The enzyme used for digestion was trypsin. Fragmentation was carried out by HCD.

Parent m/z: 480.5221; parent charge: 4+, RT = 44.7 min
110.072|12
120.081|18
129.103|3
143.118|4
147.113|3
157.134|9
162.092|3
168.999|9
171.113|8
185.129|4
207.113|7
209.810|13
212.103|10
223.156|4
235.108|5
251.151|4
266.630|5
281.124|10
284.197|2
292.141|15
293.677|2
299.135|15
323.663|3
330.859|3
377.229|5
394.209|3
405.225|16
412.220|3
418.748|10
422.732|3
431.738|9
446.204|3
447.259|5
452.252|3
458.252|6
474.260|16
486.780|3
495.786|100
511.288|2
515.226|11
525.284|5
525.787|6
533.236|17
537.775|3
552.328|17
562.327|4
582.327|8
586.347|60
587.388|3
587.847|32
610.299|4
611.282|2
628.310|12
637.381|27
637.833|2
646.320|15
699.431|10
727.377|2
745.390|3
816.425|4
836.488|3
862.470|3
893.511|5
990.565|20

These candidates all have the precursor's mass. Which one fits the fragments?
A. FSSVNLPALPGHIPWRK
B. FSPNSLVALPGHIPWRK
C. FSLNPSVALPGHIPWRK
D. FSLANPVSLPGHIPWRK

FSPNSLVALPGHIPWRK (B). Matching the b and y ions to the spectrum gives 17 for A, 21 for B, 19 for C and 15 for D.

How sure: 99%
Peak annotations:
ion	m/z
y1	147.11
y4	586.35
y4++	293.68
y5	699.43
y6	836.49
y6++	418.75
y7	893.51
y7++	447.26
y8	990.57
y8++	495.79
y8+++	330.86
y9++	552.33
y10++	587.85
y11++	637.38
y15+++	562.33
b2	235.11
b4	446.20
b5	533.24
b6	646.32
b7	745.39
b8	816.43
y1-H2O	129.10
b5-H2O	515.23
b6-H2O	628.31
b7-H2O	727.38
a2	207.11
internal VA-CO	143.12
internal AL-CO	157.13
internal VA	171.11
internal AL	185.13
internal PN	212.10
internal HI-CO	223.16
internal HI	251.15
internal SPN-H2O	281.12
internal LVA	284.20
internal PGH	292.14
internal SPN	299.14
internal LPGH	405.23
internal PNSL	412.22
internal PNSLV	511.29
internal PNSLVA	582.33
imm H	110.07
imm F	120.08